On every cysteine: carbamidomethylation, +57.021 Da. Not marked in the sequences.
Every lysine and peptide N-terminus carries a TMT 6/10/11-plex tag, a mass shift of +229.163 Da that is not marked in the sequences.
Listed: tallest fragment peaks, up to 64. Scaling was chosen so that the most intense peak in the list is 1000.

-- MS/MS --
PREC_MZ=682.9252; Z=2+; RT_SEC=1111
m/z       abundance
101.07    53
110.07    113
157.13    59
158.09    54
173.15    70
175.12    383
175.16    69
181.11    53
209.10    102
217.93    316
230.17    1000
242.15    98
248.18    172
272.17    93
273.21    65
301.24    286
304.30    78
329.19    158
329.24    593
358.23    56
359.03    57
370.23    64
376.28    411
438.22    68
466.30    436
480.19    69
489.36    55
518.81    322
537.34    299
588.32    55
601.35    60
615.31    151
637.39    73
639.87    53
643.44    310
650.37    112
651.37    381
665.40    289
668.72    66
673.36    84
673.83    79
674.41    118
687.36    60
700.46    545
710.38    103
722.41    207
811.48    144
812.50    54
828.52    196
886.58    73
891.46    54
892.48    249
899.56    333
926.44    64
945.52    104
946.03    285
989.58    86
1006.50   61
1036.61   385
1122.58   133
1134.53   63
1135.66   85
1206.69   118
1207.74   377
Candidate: VHAQGPGLK, high
PTMs: only the fixed ones
Formula: C56[13C]8H107N15[15N]2O15
Monoisotopic mass: 1363.8342 Da
Mass error: +1.2 ppm
Intensity explained: 56%
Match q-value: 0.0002
Stretches of unproven order: P6-G7
Annotation: 101.07 is Q immonium, 110.07 is H immonium, 181.11 is HA-CO internal, 209.10 is HA internal, 230.17 is intact tag, 301.24 is a1, 329.24 is b1, 376.28 is y1, 466.30 is b2, 489.36 is y2, 518.81 is y8++, 537.34 is b3, 643.44 is y4, 665.40 is b4, 674.41 is parent-NH3++, 700.46 is y5, 722.41 is b5, 811.48 is y6-NH3, 828.52 is y6, 899.56 is y7, 989.58 is b8, 1036.61 is y8

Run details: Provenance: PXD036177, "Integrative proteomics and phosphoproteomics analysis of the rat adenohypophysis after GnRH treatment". The sample was obtained from Rattus norvegicus. Peptides were generated by digestion with trypsin. Spectra were acquired by HCD fragmentation; the instrument was Q Exactive HF.